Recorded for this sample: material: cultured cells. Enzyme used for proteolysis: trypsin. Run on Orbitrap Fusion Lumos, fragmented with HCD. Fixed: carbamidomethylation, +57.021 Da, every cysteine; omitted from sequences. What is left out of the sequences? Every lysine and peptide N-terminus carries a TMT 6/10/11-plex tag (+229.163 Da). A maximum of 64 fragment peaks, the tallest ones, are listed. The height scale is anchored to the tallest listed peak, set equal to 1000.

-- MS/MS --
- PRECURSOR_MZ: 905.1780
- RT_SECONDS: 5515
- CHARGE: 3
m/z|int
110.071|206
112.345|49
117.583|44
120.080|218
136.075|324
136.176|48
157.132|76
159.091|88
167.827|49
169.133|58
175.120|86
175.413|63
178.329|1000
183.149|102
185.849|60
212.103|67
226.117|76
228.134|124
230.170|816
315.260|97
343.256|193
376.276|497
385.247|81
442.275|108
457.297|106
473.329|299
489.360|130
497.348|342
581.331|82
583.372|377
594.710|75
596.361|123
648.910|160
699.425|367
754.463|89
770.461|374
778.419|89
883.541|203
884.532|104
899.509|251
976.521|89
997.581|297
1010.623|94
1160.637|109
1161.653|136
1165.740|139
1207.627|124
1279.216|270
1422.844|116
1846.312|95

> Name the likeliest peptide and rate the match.
LNLEAINYMAADGDFKIK
Conf.: 0.99

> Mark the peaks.
120.080 → imm(F)
136.075 → imm(Y)
228.134 → internal NL
230.170 → cleaved tag
315.260 → a1+
343.256 → b1+
376.276 → y1+
457.297 → b2+
489.360 → y2+
497.348 → y4++
583.372 → y6++
699.425 → b4+
770.461 → b5+
883.541 → b6+
899.509 → p-NH3+++
997.581 → b7+
1165.740 → y6+
1422.844 → y9+

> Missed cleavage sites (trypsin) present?
1 (after K16).

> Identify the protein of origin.
Galectin-1 (LGALS1, P09382), residues 113 to 130.

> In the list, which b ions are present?
b1, b2, b4, b5, b6 and b7.